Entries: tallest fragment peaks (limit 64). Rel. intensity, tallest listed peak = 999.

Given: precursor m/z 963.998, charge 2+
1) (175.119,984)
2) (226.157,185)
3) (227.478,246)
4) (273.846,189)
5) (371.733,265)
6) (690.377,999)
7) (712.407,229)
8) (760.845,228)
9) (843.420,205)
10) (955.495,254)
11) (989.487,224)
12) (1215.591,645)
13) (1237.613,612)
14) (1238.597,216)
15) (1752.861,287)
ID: LQLGGSRPEPSDVTSVER [good]
Calculated monoisotopic mass: 1925.9807 Da; Bonds covered: 5 of 17; Neutral mass: 1925.981 Da; Order taken from the database: L1-Q2, L3-R7, P8-E9, P10-D12, V13-E17
Assignments: 175.119 (y1) | 690.377 (y6) | 712.407 (b7) | 843.420 (y16 2+) | 955.495 (parent-NH3 2+) | 989.487 (y9) | 1215.591 (y11) | 1237.613 (b12) | 1752.861 (b17)

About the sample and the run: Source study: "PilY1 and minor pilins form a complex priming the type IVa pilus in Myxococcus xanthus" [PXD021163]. Sample organism: Myxococcus xanthus DK 1622. For digestion, trypsin was used. Spectra were acquired on Q Exactive.